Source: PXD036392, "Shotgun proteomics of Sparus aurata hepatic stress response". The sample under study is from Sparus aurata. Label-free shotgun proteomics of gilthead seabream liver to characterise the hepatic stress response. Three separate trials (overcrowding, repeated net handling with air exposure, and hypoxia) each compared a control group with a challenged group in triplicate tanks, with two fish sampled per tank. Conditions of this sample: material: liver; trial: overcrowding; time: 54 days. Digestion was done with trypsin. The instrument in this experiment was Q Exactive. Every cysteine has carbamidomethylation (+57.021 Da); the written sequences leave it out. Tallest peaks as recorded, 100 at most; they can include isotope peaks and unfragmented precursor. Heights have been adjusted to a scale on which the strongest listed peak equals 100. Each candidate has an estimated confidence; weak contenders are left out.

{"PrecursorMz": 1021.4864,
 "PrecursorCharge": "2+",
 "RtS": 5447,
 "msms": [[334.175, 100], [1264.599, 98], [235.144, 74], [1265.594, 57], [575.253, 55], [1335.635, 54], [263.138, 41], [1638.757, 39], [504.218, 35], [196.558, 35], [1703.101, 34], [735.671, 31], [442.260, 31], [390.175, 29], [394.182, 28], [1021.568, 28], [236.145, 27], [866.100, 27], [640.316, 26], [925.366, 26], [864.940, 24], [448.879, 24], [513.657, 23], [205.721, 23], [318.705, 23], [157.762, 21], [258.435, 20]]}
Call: YVAAGSSAAGGESLFVANHAY, 0.90
Modified residues: none | Calculated mass: 2040.9541 Da | Precursor error: +2.0 ppm | Bonds covered: 7 of 20 | Source protein: Fructose-bisphosphate aldolase (ALDOA, A0A671YH82) | Residues the ladder does not order: Y1-V2, A4-A8, G10-V16, H19-Y21
Peaks accounted for: 235.14: a2, 236.15: a2 M+1, 263.14: b2, 334.18: b3, 390.18: y3, 394.18: internal-ANHA, 504.22: y4, 575.25: y5, 1264.60: y12, 1265.59: y12 M+1, 1335.64: y13